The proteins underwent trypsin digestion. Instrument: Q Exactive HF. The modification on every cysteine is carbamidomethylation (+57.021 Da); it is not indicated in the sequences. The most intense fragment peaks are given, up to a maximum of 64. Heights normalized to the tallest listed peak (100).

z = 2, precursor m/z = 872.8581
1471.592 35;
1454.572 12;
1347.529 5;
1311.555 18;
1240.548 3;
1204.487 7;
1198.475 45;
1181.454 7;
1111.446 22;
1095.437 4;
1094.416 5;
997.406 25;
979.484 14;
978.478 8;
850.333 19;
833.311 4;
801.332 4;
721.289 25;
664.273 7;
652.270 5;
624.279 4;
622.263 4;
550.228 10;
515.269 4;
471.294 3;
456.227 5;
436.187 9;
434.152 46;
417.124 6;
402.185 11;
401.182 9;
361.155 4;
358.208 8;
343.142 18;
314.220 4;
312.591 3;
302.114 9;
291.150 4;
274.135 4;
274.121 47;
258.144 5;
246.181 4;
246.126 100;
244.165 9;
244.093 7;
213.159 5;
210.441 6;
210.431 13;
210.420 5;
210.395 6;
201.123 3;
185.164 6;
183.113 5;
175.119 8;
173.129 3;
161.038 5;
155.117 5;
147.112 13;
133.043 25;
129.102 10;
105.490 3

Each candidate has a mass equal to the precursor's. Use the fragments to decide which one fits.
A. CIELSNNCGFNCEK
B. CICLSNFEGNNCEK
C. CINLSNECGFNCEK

The answer is B, CICLSNFEGNNCEK. Matched b and y ion counts: 5 for A, 13 for B and 5 for C.

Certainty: 99%
Explained peaks:
- y1-H2O, 129.102
- a1, 133.043
- y1, 147.112
- internal-LS-CO, 173.129
- internal-LS-H2O, 183.113
- internal-LS, 201.123
- a2, 246.126
- y2-H2O, 258.144
- b2, 274.121
- internal-CLS-H2O, 343.142
- internal-CLS, 361.155
- b3, 434.152
- y3, 436.187
- y4, 550.228
- y5, 664.273
- y6, 721.289
- y7-NH3, 833.311
- y7, 850.333
- y8, 997.406
- y9-NH3, 1094.416
- y9, 1111.446
- y10-NH3, 1181.454
- y10, 1198.475
- y11, 1311.555
- y12-NH3, 1454.572
- y12, 1471.592